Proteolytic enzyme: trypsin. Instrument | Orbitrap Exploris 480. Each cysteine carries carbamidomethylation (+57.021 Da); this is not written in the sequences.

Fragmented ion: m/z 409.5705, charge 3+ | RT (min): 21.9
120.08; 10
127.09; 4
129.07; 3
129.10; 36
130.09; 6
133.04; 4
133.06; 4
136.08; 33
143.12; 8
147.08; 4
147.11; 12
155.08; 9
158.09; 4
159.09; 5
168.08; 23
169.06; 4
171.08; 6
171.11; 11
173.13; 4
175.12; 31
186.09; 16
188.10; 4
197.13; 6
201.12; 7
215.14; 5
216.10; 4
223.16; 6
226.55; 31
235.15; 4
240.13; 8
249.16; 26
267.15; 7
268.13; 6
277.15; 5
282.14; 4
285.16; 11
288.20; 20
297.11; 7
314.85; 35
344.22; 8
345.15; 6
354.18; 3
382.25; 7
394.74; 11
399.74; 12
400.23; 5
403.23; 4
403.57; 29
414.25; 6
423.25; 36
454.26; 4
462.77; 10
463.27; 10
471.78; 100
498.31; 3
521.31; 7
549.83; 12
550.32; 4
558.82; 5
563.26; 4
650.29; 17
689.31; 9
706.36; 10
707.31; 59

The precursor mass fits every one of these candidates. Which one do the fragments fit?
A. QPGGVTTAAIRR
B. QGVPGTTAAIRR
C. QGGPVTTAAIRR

Which one? B, QGVPGTTAAIRR.

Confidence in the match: high
Assignments:
- 175.12: y1
- 344.22: y6^2+
- 394.74: y7^2+
- 423.25: y8^2+
- 471.78: y9^2+
- 314.85: y9^3+
- 521.31: y10^2+
- 549.83: y11^2+
- 186.09: b2
- 285.16: b3
- 498.31: y4-NH3
- 414.25: y8-H2O^2+
- 462.77: y9-H2O^2+
- 463.27: y9-NH3^2+
- 168.08: b2-H2O
- 169.06: b2-NH3
- 267.15: b3-H2O
- 268.13: b3-NH3
- 158.09: a2
- 403.57: p-H2O^3+
- 127.09: internal PG-CO
- 155.08: internal PG
- 197.13: internal VP